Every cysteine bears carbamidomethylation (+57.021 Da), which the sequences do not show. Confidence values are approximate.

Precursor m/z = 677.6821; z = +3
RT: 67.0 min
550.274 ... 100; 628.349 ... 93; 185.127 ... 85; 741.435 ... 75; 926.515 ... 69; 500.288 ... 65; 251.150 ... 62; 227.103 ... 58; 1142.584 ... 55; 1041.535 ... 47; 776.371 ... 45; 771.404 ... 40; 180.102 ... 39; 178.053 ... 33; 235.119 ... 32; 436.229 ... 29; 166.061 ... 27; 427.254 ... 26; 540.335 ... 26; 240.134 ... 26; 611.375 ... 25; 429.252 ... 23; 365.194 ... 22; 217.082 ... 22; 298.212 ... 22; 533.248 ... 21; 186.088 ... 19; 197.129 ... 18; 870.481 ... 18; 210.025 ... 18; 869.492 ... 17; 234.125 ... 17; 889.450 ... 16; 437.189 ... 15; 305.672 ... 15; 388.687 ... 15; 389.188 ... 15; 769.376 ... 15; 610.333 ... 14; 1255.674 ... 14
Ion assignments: 185.127 y1+ +R[+10.0083] | 298.212 y2+ +L | 429.252 y3+ +M | 500.288 y4+ +A | 628.349 y5+ +Q | 741.435 y6+ +I | 869.492 y7+ +Q | 926.515 y8+ +G | 1041.535 y9+ +D | 1142.584 y10+ +T | 1255.674 y11+ +L | 251.150 b2+ +IH | 365.194 b3+ +N | 436.229 b4+ +A | 550.274 b5+ +N | 776.371 b7+ +PE | 388.687 b7++ | 889.450 b8+ +L | 533.248 b5-NH3+ | 186.088 internal NA | 217.082 internal TD | 227.103 internal PE | 437.189 internal HNAN | 389.188 b7++ isotope
Assignment: IHNANPELTDGQIQAMLR[+10.0083] [secure, 99%]
PTMs: a heavy SILAC label on R18
Bond coverage: 15 of 17
Protein: Acetyl-CoA carboxylase 1 (ACACA, Q13085)
Precursor neutral mass: 2030.024 Da

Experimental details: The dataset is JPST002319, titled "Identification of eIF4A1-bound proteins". Species: Homo sapiens. Conditions of this sample: strain: HEK293; material: cells; extract: streptavidin pulldown; silac mix: light naive cells vs heavy SBP-tagged eIF4A1-expressing cells. enzyme=trypsin. The data come from Q Exactive.